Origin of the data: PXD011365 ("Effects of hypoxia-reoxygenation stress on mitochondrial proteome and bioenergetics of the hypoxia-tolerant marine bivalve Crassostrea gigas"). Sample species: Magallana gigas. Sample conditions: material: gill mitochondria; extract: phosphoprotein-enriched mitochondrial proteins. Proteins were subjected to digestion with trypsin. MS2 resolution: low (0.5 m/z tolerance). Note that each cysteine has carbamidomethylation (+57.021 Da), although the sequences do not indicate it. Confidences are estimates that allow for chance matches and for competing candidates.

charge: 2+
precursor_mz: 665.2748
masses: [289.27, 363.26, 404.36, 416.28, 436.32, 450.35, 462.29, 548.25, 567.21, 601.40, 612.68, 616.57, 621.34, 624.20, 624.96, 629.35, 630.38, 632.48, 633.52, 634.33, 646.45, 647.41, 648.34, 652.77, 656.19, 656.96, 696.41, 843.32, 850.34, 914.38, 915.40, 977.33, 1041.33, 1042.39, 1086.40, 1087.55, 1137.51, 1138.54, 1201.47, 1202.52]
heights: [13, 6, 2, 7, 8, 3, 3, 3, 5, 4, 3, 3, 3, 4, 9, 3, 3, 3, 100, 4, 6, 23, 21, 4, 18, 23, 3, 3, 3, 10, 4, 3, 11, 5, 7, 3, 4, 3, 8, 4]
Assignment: KDGDAM(ox)EYDGGR (very strong)
Modified residues: oxidation on M6
Molecular formula: C52H80N16O23S
Explained intensity: 32%
Backbone bonds with an ion: 8 of 11
Neutral mass: 1328.535 Da
Order taken from the database: G3-D4, G10-R12
Fragment annotation: 656.19 (prec-H2O++), 289.27 (y3), 1041.33 (b9), 914.38 (y8), 1201.47 (y11), 1086.40 (y10), 416.28 (b4), 1042.39 (b9 13C), 567.21 (y5), 915.40 (y8 13C), 1202.52 (y11 13C), 1137.51 (b11-H2O), 601.40 (y11++), 843.32 (y7), 1087.55 (y10 13C), 696.41 (y6), 404.36 (y4)